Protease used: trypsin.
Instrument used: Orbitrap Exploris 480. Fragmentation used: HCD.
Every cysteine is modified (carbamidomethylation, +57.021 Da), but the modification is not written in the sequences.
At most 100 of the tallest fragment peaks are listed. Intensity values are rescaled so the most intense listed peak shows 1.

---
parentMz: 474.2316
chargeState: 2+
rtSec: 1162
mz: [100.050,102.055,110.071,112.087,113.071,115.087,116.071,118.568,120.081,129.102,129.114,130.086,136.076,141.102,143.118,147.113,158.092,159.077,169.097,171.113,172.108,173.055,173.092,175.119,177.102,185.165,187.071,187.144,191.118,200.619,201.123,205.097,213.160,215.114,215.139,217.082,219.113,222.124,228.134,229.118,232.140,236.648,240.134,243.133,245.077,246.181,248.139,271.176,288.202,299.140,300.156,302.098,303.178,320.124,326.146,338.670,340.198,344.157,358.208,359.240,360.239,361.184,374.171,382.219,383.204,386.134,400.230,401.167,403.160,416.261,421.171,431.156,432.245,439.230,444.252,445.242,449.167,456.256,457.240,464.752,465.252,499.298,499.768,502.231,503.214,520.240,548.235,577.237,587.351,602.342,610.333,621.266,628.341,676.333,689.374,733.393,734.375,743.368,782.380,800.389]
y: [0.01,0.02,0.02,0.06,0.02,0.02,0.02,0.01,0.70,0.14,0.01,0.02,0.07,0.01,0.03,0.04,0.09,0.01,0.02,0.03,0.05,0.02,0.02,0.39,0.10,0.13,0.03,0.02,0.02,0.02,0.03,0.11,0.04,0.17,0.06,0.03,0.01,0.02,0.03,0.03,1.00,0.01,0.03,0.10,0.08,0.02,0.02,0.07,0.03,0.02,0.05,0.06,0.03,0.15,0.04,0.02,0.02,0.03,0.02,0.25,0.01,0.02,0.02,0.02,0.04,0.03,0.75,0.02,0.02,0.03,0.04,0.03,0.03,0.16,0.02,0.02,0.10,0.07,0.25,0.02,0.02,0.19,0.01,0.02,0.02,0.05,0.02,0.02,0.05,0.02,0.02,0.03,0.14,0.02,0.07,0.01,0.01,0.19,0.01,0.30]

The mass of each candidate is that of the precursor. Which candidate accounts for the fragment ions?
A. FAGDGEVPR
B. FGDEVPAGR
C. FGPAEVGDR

B: FGDEVPAGR.

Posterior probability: 0.99
Peak identities: 102.06 imm. E, 112.09 imm. R-NH3, 120.08 imm. F, 129.11 imm. R, 141.10 PA-CO internal, 158.09 y1-NH3, 169.10 PA internal, 173.06 GD internal, 175.12 y1, 177.10 a2, 200.62 y4++, 201.12 EV-CO internal, 205.10 b2, 215.11 y2-NH3, 217.08 DE-CO internal, 229.12 EV internal, 232.14 y2, 245.08 DE internal, 302.10 GDE internal, 303.18 y3, 320.12 b3, 382.22 y4-H2O, 383.20 y4-NH3, 400.23 y4, 401.17 GDEV internal, 421.17 a4, 431.16 b4-H2O, 449.17 b4, 499.30 y5, 520.24 a5, 548.24 b5, 610.33 y6-H2O, 628.34 y6, 743.37 y7, 782.38 y8-H2O, 800.39 y8